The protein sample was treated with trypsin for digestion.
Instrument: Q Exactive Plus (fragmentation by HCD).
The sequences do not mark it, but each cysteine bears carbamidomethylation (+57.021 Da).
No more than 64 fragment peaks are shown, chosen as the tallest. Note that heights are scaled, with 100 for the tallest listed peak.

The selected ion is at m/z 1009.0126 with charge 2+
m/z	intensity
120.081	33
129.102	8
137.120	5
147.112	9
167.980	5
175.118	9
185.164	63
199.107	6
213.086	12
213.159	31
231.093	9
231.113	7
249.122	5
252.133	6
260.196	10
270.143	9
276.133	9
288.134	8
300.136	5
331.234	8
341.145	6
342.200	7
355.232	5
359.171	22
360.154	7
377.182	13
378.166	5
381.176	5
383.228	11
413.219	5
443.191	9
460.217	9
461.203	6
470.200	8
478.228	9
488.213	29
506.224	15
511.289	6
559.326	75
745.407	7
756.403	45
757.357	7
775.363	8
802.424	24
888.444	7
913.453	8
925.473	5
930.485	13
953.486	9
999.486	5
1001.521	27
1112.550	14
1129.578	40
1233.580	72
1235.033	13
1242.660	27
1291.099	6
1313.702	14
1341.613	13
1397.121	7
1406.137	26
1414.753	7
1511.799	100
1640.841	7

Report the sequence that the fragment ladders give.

Precursor m/z = 1009.0126, charge = 2+, neutral mass = 2016.011 Da.

The y ladder begins at 19.018 (water plus a proton) and is read from the C-terminus:
y1 147.112: +128.094 = K
y2 260.196: +113.084 = L/I
y3 331.234: +71.038 = A
y5 559.326: +228.092 = a gap consistent with D + L/I, or E + V, or M + P, or N + N
y6 745.407: +186.081 = W
y7 802.424: +57.017 = G
y8 930.485: +128.061 = Q
y9 1001.521: +71.036 = A
y10 1129.578: +128.057 = Q
y11 1242.660: +113.082 = L/I
y12 1313.702: +71.042 = A
y13 1414.753: +101.051 = T
y14 1511.799: +97.046 = P
y15 1640.841: +129.042 = E
Subtract the last y ion from the whole peptide (MH+): 376.18 = an unresolved gap

The b ions, taken from the N-terminus, build up from a proton (1.007):
b? 276.133: +275.126 = a gap consistent with F + Q, or K + M(+15.99)
b? 377.182: +101.049 = T
b? 506.224: +129.042 = E
b? 775.363: +269.139 = an unresolved gap
b? 888.444: +113.081 = L/I

Combined: <275.126>TEPTALQAQGW<228.092>ALK. These steps give only the mass of each gap. Any L could be I.

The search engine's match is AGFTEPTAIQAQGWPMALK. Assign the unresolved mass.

AGF weighs 275.127, for the gap of 275.126.
PM weighs 228.093, for the gap of 228.092.
Whole peptide: calculated 2016.014 Da, measured 2016.011.

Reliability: 99%
Marked peaks:
m/z 147.112: y1 +K
m/z 260.196: y2 +L
m/z 331.234: y3 +A
m/z 559.326: y5 +PM
m/z 745.407: y6 +W
m/z 802.424: y7 +G
m/z 930.485: y8 +Q
m/z 1001.521: y9 +A
m/z 1129.578: y10 +Q
m/z 1242.660: y11 +I
m/z 1313.702: y12 +A
m/z 1414.753: y13 +T
m/z 1511.799: y14 +P
m/z 756.403: y14 2+
m/z 1640.841: y15 +E
m/z 276.133: b3 +AGF
m/z 377.182: b4 +T
m/z 506.224: b5 +E
m/z 775.363: b8 +PTA
m/z 888.444: b9 +I
m/z 129.102: y1-H2O
m/z 913.453: y8-NH3
m/z 1112.550: y10-NH3
m/z 359.171: b4-H2O
m/z 488.213: b5-H2O
m/z 478.228: a5
m/z 199.107: int PT
m/z 231.113: int FT-H2O
m/z 249.122: int FT
m/z 252.133: int PTA-H2O
m/z 270.143: int PTA
m/z 300.136: int PMA
m/z 360.154: int FTE-H2O
m/z 378.166: int FTE
m/z 383.228: int PTAI
m/z 413.219: int PMAL
m/z 511.289: int PTAIQ
m/z 120.081: immonium F